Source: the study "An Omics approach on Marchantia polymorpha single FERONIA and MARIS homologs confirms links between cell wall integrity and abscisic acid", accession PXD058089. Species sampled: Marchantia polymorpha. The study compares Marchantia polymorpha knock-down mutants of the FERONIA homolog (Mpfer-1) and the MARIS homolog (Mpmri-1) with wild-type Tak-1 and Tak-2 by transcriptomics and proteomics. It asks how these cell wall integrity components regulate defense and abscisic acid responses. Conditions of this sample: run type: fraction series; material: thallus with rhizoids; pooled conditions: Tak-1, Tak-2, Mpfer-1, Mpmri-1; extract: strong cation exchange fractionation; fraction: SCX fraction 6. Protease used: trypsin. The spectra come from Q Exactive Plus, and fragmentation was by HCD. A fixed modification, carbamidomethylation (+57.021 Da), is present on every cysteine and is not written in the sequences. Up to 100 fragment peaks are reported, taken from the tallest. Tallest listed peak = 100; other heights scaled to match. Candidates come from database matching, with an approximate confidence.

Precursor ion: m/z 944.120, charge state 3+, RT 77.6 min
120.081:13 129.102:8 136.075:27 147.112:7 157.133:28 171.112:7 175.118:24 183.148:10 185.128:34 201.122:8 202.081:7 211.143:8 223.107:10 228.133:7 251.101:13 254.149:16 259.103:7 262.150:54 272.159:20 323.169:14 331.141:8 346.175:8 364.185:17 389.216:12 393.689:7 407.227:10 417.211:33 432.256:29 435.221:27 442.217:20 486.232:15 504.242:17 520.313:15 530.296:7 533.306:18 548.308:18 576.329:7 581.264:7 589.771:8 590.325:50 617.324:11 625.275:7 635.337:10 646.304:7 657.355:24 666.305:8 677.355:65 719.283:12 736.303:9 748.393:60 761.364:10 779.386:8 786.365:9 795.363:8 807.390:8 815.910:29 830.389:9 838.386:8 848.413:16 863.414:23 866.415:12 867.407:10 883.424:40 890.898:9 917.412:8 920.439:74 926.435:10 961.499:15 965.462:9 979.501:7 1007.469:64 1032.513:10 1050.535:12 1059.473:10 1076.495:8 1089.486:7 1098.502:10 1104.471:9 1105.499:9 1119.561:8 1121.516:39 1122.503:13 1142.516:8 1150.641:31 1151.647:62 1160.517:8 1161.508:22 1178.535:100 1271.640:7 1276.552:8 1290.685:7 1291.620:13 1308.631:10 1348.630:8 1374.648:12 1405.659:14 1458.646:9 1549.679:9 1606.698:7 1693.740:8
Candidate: ALSYLSGSSLASSGGSGGLGNSGDASGTGISR
Assignment confidence: 99%
Not ruled out: none
Intensity explained: 70%
Cleavages seen: 25 of 31
Observed mass: 2829.338 Da
Residues whose order the peaks leave open: A1-L2, G7-S8, S13-S16, G29-I30
What each peak is: y13 = 1178.535; y10 = 920.439; y7 = 677.355; y11 = 1007.469; y8 = 748.393; y2 = 262.150; y6 = 590.325; y12 = 1121.516; b2 = 185.128; b4-H2O = 417.211; y4 = 432.256; a2 = 157.133; imm. Y = 136.075; b4 = 435.221; y1 = 175.118; y9 = 863.414; y13-NH3 = 1161.508; b3 = 272.159; b5 = 548.308; y5 = 533.306; internal LSY = 364.185; y11 2+ = 504.242; b3-H2O = 254.149; b9-H2O = 848.413; b10-H2O = 961.499; a5 = 520.313; y16 = 1405.659; internal SY = 251.101; y14 = 1291.620; b11 = 1050.535; b9 = 866.415; b6-H2O = 617.324; a4 = 407.227; internal SY-CO = 223.107; y26 2+ = 1098.502; y22 2+ = 926.435; b6 = 635.337; y21 2+ = 890.898; y12-NH3 = 1104.471; y13 2+ = 589.771; internal LSY-H2O = 346.175; b12-H2O = 1119.561; b8 = 779.386; y19-NH3 2+ = 795.363; y20-H2O 2+ = 838.386; y22-H2O 2+ = 917.412; internal LS = 201.122; y13-H2O = 1160.517; y15-NH3 2+ = 666.305; y15 = 1348.630; y20 = 1693.740; b10 = 979.501; internal NS = 202.081; y26-H2O 2+ = 1089.486; b5-H2O = 530.296; internal GGL = 228.133; internal GNS = 259.103; internal GL = 171.112; y13-NH3 2+ = 581.264; y14 2+ = 646.304
Probable second peptide in the scan: CGINYQPPTVVPGGDLAK, 2+, precursor 943.48. Ions: y1 = 147.112; b3 = 331.141; y7 = 657.355; b6 = 736.303; y12 = 1150.641